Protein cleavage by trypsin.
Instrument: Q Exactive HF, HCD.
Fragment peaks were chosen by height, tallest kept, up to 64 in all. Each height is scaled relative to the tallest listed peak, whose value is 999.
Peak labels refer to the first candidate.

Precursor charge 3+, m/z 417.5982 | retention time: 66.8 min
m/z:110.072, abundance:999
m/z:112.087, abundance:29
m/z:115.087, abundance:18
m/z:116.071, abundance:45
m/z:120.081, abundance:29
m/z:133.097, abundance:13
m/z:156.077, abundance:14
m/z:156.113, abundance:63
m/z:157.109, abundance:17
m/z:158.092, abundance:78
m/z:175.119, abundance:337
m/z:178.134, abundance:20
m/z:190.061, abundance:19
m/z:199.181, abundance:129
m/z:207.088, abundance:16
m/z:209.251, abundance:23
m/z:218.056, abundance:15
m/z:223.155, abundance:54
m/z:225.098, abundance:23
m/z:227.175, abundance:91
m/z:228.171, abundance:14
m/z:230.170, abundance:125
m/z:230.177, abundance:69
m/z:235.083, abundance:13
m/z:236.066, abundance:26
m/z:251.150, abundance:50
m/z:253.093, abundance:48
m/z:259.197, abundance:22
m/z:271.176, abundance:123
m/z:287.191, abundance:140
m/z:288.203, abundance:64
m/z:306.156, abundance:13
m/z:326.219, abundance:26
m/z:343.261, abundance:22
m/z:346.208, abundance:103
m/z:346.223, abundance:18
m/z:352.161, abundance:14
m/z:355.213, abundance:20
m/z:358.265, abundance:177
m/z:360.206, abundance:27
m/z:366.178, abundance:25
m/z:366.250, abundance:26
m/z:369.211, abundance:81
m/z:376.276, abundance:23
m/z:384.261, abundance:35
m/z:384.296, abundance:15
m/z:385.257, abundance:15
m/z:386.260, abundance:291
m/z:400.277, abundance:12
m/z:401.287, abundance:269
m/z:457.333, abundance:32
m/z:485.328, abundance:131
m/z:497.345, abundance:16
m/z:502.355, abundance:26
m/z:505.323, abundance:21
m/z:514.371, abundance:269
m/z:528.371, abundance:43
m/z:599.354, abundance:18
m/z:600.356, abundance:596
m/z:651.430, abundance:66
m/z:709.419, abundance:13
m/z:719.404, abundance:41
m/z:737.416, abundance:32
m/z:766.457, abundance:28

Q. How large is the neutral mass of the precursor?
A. 1249.773 Da, where the mass equals 3 times (m/z − 1.00728).

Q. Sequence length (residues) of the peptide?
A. It has 9 residues.

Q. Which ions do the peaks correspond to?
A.
  110.07 imm. H
  112.09 imm. R-NH3
  157.11 y1-H2O
  158.09 y1-NH3
  175.12 y1
  199.18 internal LL-CO
  223.16 internal HL-CO
  225.10 internal DH-CO
  227.18 internal LL
  230.17 whole tag
  251.15 internal HL
  253.09 internal DH
  259.20 a1
  271.18 y2-NH3
  287.19 b1
  288.20 y2
  326.22 y5²⁺
  352.16 internal VDH
  358.27 a2
  360.21 b5-H2O²⁺
  366.18 internal DHL
  369.21 b5²⁺
  384.26 y3-NH3
  386.26 b2
  401.29 y3
  457.33 a3
  485.33 b3
  497.35 y4-NH3
  514.37 y4
  600.36 b4
  651.43 y5
  709.42 a5
  719.40 b5-H2O
  737.42 b5
  766.46 y6

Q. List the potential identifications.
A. {"[+229.1629]-GVVDHLLLR": "99%"}

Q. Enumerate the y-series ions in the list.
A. y1, y2, y3, y4, y5 and y6.